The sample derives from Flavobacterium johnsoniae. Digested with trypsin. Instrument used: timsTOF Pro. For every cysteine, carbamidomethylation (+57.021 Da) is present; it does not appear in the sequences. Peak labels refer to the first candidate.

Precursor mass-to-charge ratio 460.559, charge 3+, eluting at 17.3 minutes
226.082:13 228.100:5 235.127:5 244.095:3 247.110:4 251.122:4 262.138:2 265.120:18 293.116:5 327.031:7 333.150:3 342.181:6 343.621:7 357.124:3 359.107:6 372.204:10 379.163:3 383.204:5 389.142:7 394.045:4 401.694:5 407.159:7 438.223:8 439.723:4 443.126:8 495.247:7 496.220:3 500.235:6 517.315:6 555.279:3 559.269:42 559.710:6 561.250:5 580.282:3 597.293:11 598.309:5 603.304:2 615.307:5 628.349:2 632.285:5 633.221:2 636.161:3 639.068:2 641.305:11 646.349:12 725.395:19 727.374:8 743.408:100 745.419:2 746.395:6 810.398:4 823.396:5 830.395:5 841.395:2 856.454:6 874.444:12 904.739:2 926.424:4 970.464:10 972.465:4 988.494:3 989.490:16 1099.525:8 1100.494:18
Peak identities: 262.14 is y(2) +DK, 517.32 is y(4) +RV, 646.35 is y(5) +E, 743.41 is y(6) +P, 372.20 is y(6)++, 874.44 is y(7) +M, 988.49 is y(8) +N, 559.27 is y(9)++ +E, 628.35 is y(5)-H2O, 725.40 is y(6)-H2O, 970.46 is y(8)-H2O, 1099.53 is y(9)-H2O, 1100.49 is y(9)-NH3, 632.29 is y(10)-NH3++, 226.08 is int. EN-H2O, 244.10 is int. EN, 383.20 is int. PER, 389.14 is int. YEN-H2O, 407.16 is int. YEN
Likeliest peptide: VYENMPERVDK, 99%
Molecular formula: C59H94N16O20S | Theoretical neutral mass: 1378.6551 Da | Share of listed intensity explained: 54% | Bonds covered: 7 of 10 | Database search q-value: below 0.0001 | Protein: Aconitate hydratase A (SAMN05444388_11334, A0A1M5U8C6) | Residues: 11-21 | Taxon: Flavobacterium johnsoniae | Observed mass: 1378.655 Da